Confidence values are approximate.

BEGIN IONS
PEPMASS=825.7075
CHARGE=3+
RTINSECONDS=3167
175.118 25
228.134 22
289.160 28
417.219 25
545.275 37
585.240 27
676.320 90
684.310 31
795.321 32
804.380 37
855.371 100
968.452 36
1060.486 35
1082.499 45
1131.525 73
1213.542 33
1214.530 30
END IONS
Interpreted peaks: 175.118 y1+, 289.160 y2+, 417.219 y3+, 545.275 y4+, 676.320 y5+, 804.380 y6+, 1060.486 y8+, 1131.525 y9+, 585.240 b5+, 684.310 b6+, 855.371 b8+, 968.452 b9+, 1082.499 b10+, 1213.542 b11+, 228.134 internal NI
Possible peptides:
1. [+42.0106]-SGFHNVGNINMMAQQQMQQNR (prob. 99%)
Molecular formula: C100H159N35O33S3; Calculated mass: 2474.1002 Da; Explained intensity: 91%; Cleavages seen: 14 of 20; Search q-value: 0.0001; Measured neutral mass: 2474.101 Da

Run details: The specimen is from Saccharomyces cerevisiae. Recorded for this sample: strain: BY4741; material: cells; genotype: NAT3-protein A tagged; treatment: bait Nat3p (NatB); extract: IgG affinity purification of translating ribosomes (sel-TRAP). The proteins were cleaved with trypsin. Note that the data were acquired on Q Exactive with HCD fragmentation.